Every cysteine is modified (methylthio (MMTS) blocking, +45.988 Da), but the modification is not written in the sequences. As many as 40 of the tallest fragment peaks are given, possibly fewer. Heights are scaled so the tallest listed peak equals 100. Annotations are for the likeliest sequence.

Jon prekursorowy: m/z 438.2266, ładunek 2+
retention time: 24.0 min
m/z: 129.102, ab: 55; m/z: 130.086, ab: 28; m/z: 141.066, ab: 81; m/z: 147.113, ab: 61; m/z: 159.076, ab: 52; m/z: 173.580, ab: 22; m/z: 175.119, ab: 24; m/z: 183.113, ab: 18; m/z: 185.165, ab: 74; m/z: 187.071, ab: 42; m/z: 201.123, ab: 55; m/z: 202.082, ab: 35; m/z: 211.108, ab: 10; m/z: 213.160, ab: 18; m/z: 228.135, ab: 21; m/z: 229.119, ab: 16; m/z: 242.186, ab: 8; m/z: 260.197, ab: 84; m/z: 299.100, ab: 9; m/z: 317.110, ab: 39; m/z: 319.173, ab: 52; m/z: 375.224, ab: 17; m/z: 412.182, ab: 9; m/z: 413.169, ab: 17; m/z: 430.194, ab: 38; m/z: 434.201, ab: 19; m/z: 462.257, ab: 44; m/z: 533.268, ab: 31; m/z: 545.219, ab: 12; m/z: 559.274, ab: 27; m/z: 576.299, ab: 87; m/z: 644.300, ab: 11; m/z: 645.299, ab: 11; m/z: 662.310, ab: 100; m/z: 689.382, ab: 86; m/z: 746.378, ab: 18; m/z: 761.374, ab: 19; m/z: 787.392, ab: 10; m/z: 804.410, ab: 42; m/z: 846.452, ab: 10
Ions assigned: 129.102 y1-H2O, 130.086 y1-NH3, 147.113 y1, 159.076 a2, 187.071 b2, 201.123 internal DL-CO, 202.082 internal NS, 228.135 internal LN, 229.119 internal DL, 242.186 y2-H2O, 260.197 y2, 299.100 internal NSD-H2O, 317.110 internal NSD, 375.224 y3, 430.194 internal DLNS, 462.257 y4, 559.274 y5-NH3, 576.299 y5, 689.382 y6, 804.410 y7
Peptide call: ADLNSDIK, probability 99%
Modifications: none; Formula: C36H62N10O15; Precursor error: -1.1 ppm; Cleavages seen: 7 of 7; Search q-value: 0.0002; From protein: Major urinary protein 4 (Mup4, P11590); Location: 140-147; Protein's organism: Mus musculus; Precursor neutral mass: 874.439 Da
Probably co-isolated: LVEVDSGR [z=2] - 175.119 y1, 213.160 b2, 319.173 y3, 434.201 y4, 533.268 y5, 662.310 y6, 761.374 y7

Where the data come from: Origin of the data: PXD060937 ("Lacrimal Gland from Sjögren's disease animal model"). Source organism: Mus musculus. Sample details: material: lacrimal gland; strain: NOR/LtJ (NOD-derived); health: Sjögren's disease model (dry eye); time: 38 weeks of age; extract: urea lysate, S-Trap tryptic digest. For digestion, trypsin was used. The peptide ions were fragmented by HCD; the mass spectrometer was Orbitrap Fusion ETD.